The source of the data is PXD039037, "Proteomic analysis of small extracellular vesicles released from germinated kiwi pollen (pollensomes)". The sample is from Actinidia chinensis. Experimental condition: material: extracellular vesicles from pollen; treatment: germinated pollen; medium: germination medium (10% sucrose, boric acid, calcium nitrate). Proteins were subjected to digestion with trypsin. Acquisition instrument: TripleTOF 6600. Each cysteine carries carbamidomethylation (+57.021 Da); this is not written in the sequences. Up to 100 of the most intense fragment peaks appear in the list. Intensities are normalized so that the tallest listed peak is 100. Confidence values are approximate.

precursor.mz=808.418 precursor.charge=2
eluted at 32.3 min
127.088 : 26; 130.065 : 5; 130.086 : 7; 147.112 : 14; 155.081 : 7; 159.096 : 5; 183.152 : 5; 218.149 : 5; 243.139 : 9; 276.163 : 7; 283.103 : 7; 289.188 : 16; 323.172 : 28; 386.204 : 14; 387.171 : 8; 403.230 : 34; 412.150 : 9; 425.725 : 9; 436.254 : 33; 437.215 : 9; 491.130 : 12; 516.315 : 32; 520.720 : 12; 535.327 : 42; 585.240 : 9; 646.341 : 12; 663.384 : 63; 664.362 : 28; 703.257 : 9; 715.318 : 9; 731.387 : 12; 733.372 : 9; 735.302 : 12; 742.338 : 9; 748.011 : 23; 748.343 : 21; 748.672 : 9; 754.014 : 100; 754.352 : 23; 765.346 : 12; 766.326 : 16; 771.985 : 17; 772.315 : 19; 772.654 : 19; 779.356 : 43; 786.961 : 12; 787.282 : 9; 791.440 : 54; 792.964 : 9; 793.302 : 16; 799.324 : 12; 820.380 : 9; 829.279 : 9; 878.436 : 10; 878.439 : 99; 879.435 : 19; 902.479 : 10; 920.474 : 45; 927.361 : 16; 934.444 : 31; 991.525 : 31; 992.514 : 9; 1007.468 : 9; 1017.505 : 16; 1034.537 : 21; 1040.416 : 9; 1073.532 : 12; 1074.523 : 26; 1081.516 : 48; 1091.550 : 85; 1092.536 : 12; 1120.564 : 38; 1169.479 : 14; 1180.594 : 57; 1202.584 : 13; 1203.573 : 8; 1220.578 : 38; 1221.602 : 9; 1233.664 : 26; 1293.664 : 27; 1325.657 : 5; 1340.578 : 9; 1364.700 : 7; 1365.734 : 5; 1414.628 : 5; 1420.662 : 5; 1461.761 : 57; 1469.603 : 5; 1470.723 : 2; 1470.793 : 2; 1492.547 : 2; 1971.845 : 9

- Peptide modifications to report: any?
  No, none to report.

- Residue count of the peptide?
  The peptide has 15 residues.

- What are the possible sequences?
  - GPPALVFNSSQLEEK (firm, 99%)

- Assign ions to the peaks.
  [(127.088, "a2"), (130.086, "y1-NH3"), (147.112, "y1"), (155.081, "b2"), (323.172, "b4"), (436.254, "b5"), (535.327, "b6"), (646.341, "y5"), (731.387, "y13(2+)"), (733.372, "y6"), (934.444, "y8"), (1081.516, "y9"), (1180.594, "y10"), (1293.664, "y11"), (1364.700, "y12"), (1461.761, "y13")]

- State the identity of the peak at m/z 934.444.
  The ion at m/z 934.444 is y8, corresponding to the last 8 residues (NSSQLEEK), charge 1+.

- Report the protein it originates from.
  Coatomer subunit alpha-1 like (CEY00_Acc10730, A0A2R6R6Q8), residues 377 to 391.

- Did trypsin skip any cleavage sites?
  The peptide contains none.